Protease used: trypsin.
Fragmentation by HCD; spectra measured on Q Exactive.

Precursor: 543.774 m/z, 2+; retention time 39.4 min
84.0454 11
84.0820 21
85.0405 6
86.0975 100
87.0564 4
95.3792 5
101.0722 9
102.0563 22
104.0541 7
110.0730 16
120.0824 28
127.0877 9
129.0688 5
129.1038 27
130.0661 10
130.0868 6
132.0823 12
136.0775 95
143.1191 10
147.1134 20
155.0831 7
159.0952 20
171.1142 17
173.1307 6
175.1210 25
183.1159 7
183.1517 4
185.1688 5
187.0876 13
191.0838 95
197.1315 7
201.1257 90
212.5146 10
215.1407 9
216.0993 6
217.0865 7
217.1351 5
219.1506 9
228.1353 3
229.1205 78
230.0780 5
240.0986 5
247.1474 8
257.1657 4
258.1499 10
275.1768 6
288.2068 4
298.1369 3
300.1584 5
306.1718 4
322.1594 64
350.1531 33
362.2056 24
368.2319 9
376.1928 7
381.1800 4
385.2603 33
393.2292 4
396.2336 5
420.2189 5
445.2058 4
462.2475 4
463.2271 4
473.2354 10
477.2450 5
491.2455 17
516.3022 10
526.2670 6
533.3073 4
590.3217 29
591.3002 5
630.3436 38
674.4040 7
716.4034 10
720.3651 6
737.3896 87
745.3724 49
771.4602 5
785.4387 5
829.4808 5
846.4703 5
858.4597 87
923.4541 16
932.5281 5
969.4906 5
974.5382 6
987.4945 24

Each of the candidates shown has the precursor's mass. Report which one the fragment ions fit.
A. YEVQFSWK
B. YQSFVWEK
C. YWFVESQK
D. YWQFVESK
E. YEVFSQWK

C = YWFVESQK.

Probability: 99%
Fragment assignments:
84.0454: E-H2O immonium
84.0820: K-NH3 immonium
101.0722: Q immonium
102.0563: E immonium
120.0824: F immonium
129.1038: y1-H2O
130.0868: y1-NH3
136.0775: Y immonium
147.1134: y1
159.0952: W immonium
258.1499: y2-NH3
275.1768: y2
322.1594: a2
350.1531: b2
362.2056: y3
473.2354: y4-H2O
491.2455: y4
590.3217: y5
720.3651: y6-NH3
737.3896: y6
923.4541: y7